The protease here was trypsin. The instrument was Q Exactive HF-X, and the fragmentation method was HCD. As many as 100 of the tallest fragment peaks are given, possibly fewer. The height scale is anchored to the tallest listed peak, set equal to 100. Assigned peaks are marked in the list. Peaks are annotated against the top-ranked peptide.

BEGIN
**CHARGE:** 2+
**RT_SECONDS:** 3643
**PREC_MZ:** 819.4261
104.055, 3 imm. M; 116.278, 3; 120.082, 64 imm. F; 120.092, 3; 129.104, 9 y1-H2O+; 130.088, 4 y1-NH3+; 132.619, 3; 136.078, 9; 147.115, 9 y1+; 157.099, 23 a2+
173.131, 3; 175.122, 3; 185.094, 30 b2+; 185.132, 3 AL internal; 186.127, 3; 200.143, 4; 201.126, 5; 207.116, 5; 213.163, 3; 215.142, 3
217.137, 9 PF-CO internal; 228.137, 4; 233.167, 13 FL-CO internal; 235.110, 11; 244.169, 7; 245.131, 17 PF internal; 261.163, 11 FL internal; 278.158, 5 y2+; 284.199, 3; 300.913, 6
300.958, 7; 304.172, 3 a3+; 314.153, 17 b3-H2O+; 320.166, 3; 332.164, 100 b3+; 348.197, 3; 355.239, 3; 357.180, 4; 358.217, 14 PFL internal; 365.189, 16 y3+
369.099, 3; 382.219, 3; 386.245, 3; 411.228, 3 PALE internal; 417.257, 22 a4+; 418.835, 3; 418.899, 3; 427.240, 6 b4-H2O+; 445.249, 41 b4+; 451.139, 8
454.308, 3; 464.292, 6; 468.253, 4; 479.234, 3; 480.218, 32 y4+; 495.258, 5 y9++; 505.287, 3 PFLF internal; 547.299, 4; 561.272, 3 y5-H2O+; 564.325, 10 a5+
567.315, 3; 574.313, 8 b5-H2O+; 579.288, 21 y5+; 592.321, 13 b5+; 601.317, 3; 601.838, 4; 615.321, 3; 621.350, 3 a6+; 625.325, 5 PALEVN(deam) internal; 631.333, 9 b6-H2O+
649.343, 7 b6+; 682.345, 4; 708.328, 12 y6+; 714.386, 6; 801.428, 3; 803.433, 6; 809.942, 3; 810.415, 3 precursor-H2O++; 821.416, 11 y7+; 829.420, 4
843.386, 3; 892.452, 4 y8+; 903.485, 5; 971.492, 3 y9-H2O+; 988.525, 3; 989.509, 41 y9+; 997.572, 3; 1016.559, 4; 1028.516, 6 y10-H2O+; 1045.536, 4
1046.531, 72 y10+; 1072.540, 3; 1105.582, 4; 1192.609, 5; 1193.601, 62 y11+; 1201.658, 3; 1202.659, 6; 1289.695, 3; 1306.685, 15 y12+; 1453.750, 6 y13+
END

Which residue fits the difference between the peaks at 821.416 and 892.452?
Measured gap 71.036 versus residue mass 71.037: a match to alanine (A).

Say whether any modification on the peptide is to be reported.
Yes. What should be reported: deamidation on N12.

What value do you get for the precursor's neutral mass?
1636.838 Da, from (m/z − 1.00728) × 2.

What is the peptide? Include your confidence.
{"SPFLFGPALEVN(deam)SMK": 0.99}

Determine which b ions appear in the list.
b2, b3, b4, b5 and b6.

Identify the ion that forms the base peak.
Ion b3+ is the peak at m/z 332.164: the first 3 residues (SPF), charge 1+.